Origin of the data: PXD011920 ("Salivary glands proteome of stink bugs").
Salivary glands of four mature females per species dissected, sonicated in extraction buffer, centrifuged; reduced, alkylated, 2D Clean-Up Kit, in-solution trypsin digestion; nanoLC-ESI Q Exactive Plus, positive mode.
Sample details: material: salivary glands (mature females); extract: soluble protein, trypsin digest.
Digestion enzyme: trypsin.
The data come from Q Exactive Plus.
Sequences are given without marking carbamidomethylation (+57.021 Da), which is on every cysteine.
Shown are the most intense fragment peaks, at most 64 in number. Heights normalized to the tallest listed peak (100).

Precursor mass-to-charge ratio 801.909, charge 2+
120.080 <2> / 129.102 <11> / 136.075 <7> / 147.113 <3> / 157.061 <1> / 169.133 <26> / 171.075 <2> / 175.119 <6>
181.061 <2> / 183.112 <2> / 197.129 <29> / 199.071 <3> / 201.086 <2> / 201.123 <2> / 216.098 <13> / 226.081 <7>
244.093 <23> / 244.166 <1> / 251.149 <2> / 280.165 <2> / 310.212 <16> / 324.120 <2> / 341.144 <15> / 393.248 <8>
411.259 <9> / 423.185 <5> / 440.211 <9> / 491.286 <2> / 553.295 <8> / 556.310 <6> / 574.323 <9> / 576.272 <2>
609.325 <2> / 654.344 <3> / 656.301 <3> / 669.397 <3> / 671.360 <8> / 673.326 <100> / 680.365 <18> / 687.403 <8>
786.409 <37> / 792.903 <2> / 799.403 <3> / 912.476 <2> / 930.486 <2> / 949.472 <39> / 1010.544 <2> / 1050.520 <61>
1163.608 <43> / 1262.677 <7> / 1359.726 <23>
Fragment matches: {"175.119": "y1", "576.272": "y5", "673.326": "y6", "786.409": "y7", "949.472": "y8", "1050.520": "y9", "1163.608": "y10", "1262.677": "y11", "1359.726": "y12", "680.365": "y12^2", "244.093": "b2", "341.144": "b3", "440.211": "b4", "553.295": "b5", "654.344": "b6", "930.486": "b8", "656.301": "y6-NH3", "671.360": "y12-H2O^2", "226.081": "b2-H2O", "324.120": "b3-NH3", "423.185": "b4-NH3", "799.403": "b7-H2O", "912.476": "b8-H2O", "216.098": "a2", "792.903": "precursor-H2O^2", "169.133": "int. PV-CO", "197.129": "int. PV", "310.212": "int. PVL", "411.259": "int. PVLT", "491.286": "int. LTYL", "574.323": "int. PVLTY", "687.403": "int. PVLTYL", "136.075": "immonium Y"}
Best hit: NEPVLTYLPGSQER (confidence 99%)
Modified residues: none
Bond coverage: 9 of 13
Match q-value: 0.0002
Measured neutral mass: 1601.803 Da
Order taken from the database: N1-E2, G10-E13